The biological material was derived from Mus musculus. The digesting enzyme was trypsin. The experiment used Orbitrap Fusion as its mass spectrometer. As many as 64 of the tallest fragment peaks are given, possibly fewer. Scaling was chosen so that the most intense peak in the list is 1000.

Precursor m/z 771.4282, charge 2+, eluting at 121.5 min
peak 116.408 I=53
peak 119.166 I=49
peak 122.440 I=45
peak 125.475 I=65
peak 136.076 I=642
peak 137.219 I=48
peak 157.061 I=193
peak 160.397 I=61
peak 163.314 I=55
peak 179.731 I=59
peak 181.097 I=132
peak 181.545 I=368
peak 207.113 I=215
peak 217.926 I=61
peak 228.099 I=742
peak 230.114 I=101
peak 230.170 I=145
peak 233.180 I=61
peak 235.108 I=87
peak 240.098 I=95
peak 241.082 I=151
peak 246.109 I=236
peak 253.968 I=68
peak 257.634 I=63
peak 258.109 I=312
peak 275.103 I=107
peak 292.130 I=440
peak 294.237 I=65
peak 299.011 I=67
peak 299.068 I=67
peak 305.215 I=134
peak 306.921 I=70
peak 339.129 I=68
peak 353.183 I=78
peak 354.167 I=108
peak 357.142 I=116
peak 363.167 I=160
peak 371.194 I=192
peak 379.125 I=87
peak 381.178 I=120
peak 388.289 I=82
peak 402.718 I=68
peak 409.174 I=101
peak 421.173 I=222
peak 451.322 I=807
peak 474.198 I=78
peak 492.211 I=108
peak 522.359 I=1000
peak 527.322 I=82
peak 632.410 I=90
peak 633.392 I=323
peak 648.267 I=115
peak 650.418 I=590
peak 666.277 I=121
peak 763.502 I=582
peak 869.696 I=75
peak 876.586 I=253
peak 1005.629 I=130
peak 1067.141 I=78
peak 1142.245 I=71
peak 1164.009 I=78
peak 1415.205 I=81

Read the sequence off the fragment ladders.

The precursor at m/z 771.4282 with charge 2+ has a neutral mass of 1540.842 Da.

y-ion ladder, read starting at the C-terminus, from H2O plus a proton (19.018):
y1 451.322: +432.304 = K(+304.21)
y2 522.359: +71.037 = A
y3 650.418: +128.059 = Q
y4 763.502: +113.084 = L/I
y5 876.586: +113.084 = L/I
y6 1005.629: +129.043 = E
What remains between the final y ion and the whole peptide (MH+)? 536.22 = a gap that this step does not resolve

Reading the b ions from the N-terminus, with a proton (1.007) as the start:
b? 246.109: +245.102 = perhaps M + N (order unknown)
b? 409.174: +163.065 = Y
b? 666.277: +257.103 = perhaps A + W, or E + Q (order unknown)

Between the cleavages of b 409.174 and y 1005.629, by the precursor mass: 128.05 = Q

Putting the steps together: [gap 245.102]YQELLQAK[TMTpro]. This is not a full sequence. Each L may be isoleucine.

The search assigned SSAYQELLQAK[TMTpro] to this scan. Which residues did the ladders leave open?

245.102: SSA, 245.101 by calculation
The peptide's calculated mass is 1540.842 Da.

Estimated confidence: very strong
Ions assigned: y1 451.32; y2 522.36; y3 650.42; y4 763.50; y5 876.59; y6 1005.63; b3 246.11; b4 409.17; b6 666.28; y3-H2O 632.41; y3-NH3 633.39; b2-H2O 157.06; b3-H2O 228.10; b6-H2O 648.27; a4 381.18; internal AY-CO 207.11; internal QE-CO 230.11; internal AY 235.11; internal QE-H2O 240.10; internal QE 258.11; internal YQ 292.13; internal QEL-H2O 353.18; internal AYQ 363.17; internal QEL 371.19; internal YQE 421.17; internal AYQE 492.21; Imm-Y 136.08; intact tag 305.22